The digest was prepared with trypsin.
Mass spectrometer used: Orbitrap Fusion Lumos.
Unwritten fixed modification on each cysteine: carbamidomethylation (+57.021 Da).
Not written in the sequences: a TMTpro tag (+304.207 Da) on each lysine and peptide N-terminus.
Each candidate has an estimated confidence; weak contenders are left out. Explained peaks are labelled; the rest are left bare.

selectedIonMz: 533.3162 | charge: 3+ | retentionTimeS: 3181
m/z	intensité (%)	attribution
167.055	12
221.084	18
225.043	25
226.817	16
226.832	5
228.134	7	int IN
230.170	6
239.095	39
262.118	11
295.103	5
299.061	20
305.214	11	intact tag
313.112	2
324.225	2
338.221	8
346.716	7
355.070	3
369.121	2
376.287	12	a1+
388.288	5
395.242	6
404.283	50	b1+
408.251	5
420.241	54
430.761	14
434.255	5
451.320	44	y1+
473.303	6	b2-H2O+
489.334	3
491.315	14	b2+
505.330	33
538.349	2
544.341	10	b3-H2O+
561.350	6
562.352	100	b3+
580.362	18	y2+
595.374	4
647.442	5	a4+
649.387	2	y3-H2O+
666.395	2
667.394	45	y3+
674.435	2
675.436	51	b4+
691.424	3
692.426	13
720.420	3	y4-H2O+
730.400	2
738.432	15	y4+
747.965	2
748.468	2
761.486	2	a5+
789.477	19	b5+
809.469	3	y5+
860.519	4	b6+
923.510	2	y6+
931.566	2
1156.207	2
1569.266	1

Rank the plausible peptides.
VSAINAASEK (near certain, 99%)

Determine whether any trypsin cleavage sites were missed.
No site was missed.

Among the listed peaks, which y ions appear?
y1, y2, y3, y4, y5 and y6.